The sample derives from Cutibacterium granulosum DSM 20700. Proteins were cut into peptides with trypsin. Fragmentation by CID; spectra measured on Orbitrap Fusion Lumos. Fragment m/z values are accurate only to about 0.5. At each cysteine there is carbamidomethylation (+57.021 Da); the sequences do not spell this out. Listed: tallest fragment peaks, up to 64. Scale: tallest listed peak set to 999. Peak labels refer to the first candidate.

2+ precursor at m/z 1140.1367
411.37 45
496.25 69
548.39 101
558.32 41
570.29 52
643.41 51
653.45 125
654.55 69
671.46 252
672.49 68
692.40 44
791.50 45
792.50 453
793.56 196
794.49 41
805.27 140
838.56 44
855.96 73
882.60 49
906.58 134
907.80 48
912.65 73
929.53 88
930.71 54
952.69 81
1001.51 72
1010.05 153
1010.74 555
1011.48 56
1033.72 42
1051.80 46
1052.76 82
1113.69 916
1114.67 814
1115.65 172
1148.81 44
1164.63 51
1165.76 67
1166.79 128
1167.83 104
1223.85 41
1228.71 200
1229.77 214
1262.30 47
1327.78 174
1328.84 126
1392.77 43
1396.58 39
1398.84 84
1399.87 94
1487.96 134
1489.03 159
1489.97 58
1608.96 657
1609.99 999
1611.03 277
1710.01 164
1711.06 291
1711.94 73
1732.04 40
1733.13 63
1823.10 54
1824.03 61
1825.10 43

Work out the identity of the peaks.
548.39 y4 | 792.50 y6 | 929.53 y7 | 1113.69 y9 | 1228.71 y10 | 1327.78 y11 | 1398.84 y12 | 1608.96 y14 | 805.27 y14^2 | 1710.01 y15 | 1823.10 y16 | 1010.05 y18^2 | 671.46 b6 | 952.69 b9 | 1051.80 b10 | 1166.79 b11 | 1487.96 b14 | 1732.04 b16 | 653.45 b6-H2O | 1033.72 b10-H2O | 1148.81 b11-H2O | 643.41 a6 | 654.55 b6-H2O M+1 | 672.49 b6 M+1 | 793.56 y6 M+1 | 930.71 y7 M+1 | 1114.67 y9 M+1 | 1167.83 b11 M+1 | 1328.84 y11 M+1 | 1824.03 y16 M+1

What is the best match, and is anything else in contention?
IFPVLTPLAVDPSHPFPYIR
ID confidence: almost certain, 99%

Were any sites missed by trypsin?
Missed cleavages: none.

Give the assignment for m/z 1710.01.
m/z 1710.01 = y15; the last 15 residues (TPLAVDPSHPFPYIR), charge 1+.

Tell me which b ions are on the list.
b6, b9, b10, b11, b14 and b16.